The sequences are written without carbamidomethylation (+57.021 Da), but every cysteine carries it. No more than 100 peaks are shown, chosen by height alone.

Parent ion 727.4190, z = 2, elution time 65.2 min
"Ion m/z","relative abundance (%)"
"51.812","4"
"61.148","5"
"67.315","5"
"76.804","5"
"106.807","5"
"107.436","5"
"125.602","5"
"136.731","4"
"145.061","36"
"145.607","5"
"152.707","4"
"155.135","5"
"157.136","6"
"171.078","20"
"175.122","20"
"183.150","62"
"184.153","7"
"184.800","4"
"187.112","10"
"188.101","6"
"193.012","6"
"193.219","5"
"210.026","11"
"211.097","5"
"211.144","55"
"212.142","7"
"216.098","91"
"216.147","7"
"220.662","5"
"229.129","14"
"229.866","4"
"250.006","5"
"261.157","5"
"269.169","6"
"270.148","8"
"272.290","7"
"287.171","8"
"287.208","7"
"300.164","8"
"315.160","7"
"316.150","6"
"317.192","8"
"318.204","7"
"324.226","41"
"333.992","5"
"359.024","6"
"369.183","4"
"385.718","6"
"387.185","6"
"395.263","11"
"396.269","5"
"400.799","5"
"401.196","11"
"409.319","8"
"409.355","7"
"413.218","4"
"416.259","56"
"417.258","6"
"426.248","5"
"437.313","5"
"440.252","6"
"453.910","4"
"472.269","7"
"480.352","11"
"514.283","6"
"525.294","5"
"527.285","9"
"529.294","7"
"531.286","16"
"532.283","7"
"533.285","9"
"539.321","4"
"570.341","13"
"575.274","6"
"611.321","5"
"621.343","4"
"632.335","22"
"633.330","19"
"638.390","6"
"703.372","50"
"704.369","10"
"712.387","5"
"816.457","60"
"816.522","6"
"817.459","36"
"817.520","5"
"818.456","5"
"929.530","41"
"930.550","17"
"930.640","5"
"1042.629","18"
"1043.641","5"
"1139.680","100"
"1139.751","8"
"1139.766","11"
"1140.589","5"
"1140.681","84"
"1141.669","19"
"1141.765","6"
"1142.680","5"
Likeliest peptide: SGAVPLLIATDVAAR
Confidence: very strong
Close rivals: nothing close
Modified residues: none; Molecular formula: C64H112N18O20; Monoisotopic mass: 1452.8300 Da; Error: -4.5 ppm; From protein: RNA helicase (CHLRE_12g539100v5, A0A2K3D5D3); Organism: Chlamydomonas reinhardtii
Labelled peaks:
mz,ion
175.122,y1
317.192,y3
416.259,y4
531.286,y5
632.335,y6
703.372,y7
816.457,y8
929.530,y9
1042.629,y10
1139.680,y11
570.341,y11++
145.061,b2
216.098,b3
315.160,b4
525.294,b6
638.390,b7
229.129,y2-NH3
300.164,y3-NH3
188.101,a3
287.171,a4
183.150,internal PL-CO
211.144,internal PL
316.150,internal TDV
324.226,internal PLL
387.185,internal ATDV
437.313,internal PLLI
184.153,internal PL-CO M+1
704.369,y7 M+1
817.459,y8 M+1
818.456,y8 M+2
1043.641,y10 M+1

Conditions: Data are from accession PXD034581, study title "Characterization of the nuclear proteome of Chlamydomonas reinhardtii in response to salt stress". This one is from Chlamydomonas reinhardtii. Conditions of this sample: strain: CC-503 cw92 mt+; material: cells; extract: nuclear proteins; medium: TAP medium; time: 24 h. The proteins had been digested by trypsin. MS used: maXis.